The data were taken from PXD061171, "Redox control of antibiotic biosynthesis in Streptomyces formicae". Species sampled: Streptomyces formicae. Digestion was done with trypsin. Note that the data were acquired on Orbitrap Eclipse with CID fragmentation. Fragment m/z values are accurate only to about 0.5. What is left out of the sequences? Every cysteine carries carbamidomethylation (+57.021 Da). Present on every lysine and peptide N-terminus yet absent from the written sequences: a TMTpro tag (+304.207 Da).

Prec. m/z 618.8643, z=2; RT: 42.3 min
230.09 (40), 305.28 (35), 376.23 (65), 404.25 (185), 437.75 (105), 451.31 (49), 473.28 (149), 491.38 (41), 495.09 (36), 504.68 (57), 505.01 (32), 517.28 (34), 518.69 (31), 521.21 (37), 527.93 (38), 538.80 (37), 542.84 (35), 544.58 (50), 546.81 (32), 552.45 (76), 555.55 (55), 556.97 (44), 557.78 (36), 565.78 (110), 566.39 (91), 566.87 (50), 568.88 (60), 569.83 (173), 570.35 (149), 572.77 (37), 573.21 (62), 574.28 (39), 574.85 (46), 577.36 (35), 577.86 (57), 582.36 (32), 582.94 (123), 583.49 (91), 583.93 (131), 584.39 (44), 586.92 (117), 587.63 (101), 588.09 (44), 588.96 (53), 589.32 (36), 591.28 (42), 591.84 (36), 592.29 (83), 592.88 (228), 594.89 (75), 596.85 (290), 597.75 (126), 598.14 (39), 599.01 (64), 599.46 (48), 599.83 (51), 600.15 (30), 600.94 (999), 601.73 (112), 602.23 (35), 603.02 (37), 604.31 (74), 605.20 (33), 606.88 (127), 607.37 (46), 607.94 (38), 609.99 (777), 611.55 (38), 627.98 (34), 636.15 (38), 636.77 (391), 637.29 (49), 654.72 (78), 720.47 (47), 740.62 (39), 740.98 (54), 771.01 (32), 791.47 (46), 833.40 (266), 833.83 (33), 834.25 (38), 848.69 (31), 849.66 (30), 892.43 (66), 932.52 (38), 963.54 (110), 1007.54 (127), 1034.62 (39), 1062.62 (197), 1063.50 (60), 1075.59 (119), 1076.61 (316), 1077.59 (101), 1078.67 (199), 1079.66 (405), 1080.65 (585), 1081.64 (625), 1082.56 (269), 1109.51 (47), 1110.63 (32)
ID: VSQTATAVR
Assignment confidence: 0.95
Modified residues: only the fixed ones
Matched intensity: 19%
Backbone bonds with an ion: 7 of 8
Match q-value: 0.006
Protein's organism: Streptomyces formicae
Residues the ladder does not order: Q3-T4
Ions assigned: 609.99 precursor-H2O^2, 833.40 y8, 1062.62 b8, 404.25 b1, 473.28 b2-H2O, 963.54 b7, 892.43 b6, 376.23 a1, 1063.50 b8 13C, 720.47 b4, 791.47 b5, 591.28 a3, 491.38 b2, 602.23 b3-NH3, 517.28 y5